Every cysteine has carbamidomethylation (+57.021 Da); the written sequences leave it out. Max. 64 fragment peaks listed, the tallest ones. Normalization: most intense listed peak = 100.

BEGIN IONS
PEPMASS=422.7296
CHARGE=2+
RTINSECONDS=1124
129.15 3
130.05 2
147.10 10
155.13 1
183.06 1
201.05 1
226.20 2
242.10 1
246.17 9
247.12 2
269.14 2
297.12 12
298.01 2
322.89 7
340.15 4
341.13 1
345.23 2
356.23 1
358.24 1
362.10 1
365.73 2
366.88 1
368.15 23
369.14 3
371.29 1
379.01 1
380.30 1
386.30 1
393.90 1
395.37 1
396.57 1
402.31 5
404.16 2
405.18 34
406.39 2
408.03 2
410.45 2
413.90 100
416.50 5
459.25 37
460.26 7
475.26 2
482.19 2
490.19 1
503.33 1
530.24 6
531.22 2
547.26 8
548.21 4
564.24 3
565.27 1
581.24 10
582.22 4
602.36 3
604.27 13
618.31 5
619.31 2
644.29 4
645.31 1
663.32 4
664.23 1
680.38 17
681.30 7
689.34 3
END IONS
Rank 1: EANAGGVVK
Confidence in the match: 99%
Competing matches: none close
Monoisotopic mass: 843.4450 Da; Precursor error: -0.5 ppm; Intensity explained: 61%; Backbone bonds with an ion: 6 of 8; Protein's organism: Escherichia coli
Assigned peaks:
mz,ion
147.10,y1
246.17,y2
402.31,y4
459.25,y5
530.24,y6
644.29,y7
129.15,y1-H2O
297.12,b3-H2O
368.15,b4-H2O
581.24,b7-H2O
680.38,b8-H2O
413.90,precursor-H2O²⁺
460.26,y5+i
531.22,y6+i
645.31,y7+i

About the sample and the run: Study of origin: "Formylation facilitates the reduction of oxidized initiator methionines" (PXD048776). In terms of species, the sample is from Escherichia coli. Sample conditions: method: C18 nanoLC, Orbitrap Fusion Lumos, positive mode, DDA CID. Proteolysis was carried out with trypsin. These are CID spectra. Fragment masses are of low resolution, good to about 0.5 m/z.